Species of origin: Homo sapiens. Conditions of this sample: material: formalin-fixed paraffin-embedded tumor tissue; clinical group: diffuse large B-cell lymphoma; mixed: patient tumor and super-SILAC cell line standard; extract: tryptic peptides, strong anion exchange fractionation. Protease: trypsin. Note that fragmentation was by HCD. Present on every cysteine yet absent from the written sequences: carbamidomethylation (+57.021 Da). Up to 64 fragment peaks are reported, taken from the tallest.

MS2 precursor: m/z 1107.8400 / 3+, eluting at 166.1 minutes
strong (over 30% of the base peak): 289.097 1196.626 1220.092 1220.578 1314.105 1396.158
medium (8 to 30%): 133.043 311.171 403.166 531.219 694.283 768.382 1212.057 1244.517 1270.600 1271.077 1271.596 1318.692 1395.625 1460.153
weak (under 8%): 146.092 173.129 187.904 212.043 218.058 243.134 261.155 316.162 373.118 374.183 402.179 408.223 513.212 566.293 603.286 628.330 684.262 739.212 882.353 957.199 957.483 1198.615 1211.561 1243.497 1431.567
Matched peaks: y2+ = 261.155, y3+ = 408.223, y5+ = 566.293, y7+ = 768.382, y11+ = 1196.626, y22++ = 1220.092, y23++ = 1270.600, y24++ = 1314.105, y25++ = 1395.625, y26++ = 1460.153, b3+ = 289.097, b4+ = 402.179, b5+ = 531.219, b6+ = 694.283, b8+ = 882.353, y22-NH3++ = 1211.561, b5-H2O+ = 513.212, a4+ = 374.183, int GC = 218.058, int LE = 243.134, int PAF = 316.162, int CLE = 403.166, immonium C(cam) = 133.043, y22-NH3++ M+1 = 1212.057
Proposed sequence: AGCLEYSTPQGQDCGHTYVPAFITTSAFNK picked at isotope +1
Probability: 90%
PTMs: only the fixed ones; Theoretical neutral mass: 3319.4914 Da; Share of listed intensity explained: 55%; Bonds covered: 11 of 29; Taxon: Homo sapiens; Observed mass: 3320.498 Da (M+1 peak)